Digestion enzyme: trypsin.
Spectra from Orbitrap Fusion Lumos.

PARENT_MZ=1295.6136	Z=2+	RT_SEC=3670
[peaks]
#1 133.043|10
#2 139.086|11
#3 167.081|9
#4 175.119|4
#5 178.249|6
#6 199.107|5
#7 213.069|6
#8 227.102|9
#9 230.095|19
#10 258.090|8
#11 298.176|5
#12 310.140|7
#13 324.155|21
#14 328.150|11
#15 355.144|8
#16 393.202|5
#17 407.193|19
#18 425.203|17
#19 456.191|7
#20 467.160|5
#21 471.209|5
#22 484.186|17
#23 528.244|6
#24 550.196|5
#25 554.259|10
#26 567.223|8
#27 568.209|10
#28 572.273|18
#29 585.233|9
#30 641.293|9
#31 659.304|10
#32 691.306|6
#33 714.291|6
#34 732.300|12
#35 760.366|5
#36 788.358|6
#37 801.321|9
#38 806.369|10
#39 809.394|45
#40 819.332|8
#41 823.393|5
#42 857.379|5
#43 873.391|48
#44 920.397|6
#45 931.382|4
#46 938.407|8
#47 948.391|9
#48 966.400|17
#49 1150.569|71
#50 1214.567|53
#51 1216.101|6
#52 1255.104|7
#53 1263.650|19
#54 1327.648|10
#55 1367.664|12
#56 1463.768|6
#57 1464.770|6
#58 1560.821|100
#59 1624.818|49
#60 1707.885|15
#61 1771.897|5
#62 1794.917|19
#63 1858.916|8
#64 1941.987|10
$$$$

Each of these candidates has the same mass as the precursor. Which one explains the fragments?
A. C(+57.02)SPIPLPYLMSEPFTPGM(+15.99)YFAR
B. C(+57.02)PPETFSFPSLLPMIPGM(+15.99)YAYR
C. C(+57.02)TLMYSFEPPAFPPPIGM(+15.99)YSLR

C(+57.02)PPETFSFPSLLPMIPGM(+15.99)YAYR, candidate B.

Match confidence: 99%
Fragment annotation:
y14-CH4SO 1560.821
y10-CH4SO 1150.569
y10 1214.567
y14 1624.818
y7 873.391
y7-CH4SO 809.394
PPE internal 324.155
y11-CH4SO 1263.650
y16-CH4SO 1794.917
a2 230.095
PPETF internal 572.273
PPET internal 425.203
b4 484.186
b8 966.400
y15-CH4SO 1707.885
b6 732.300
PET internal 328.150
a1 133.043
y17-CH4SO 1941.987
PPETFS internal 659.304
y11 1327.648
b7-H2O 801.321
b8-H2O 948.391
b5 585.233
b5-H2O 567.223
b3 355.144
a8 938.407
b2 258.090
y16 1858.916
b7 819.332
a4 456.191
PET-H2O internal 310.140
b6-H2O 714.291
y13-CH4SO M+1 1464.770
y13-CH4SO 1463.768
PSL internal 298.176
y15 1771.897
y1 175.119